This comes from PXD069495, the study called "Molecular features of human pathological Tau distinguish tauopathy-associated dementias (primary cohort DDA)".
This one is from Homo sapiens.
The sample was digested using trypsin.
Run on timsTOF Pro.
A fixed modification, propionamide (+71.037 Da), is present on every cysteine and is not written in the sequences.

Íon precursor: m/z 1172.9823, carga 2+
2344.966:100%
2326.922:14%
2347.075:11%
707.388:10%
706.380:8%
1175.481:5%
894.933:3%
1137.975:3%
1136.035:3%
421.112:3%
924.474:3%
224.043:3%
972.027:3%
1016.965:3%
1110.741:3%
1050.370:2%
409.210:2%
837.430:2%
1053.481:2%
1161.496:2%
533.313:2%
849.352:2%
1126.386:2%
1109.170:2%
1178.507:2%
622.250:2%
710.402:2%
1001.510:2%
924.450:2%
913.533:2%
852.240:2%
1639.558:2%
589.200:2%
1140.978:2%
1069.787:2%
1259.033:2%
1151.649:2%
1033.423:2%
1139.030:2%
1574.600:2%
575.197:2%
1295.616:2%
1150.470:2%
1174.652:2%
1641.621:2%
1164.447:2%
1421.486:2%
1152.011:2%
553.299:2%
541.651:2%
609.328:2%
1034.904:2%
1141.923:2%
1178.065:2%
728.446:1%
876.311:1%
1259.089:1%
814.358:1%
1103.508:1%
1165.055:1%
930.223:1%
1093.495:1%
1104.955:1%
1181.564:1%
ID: LM(ox)DDNDSENNQESMPSLSFR
Match confidence: 0.90
Monoisotopic mass: 2343.9584 Da
Organism: Homo sapiens
Measured neutral mass: 2343.950 Da
Order not shown by the fragments: L1-N9, S16-L17, S18-R20
What each peak is:
- y3, 409.21
- y5, 609.33
- y6, 706.38
- y7, 837.43
- y8, 924.45
- b9, 1050.37
- y9, 1053.48
- p-64^2, 1140.98
- p-17^2, 1164.45
- y10, 1181.56
- y11, 1295.62
- b12, 1421.49
- b14, 1639.56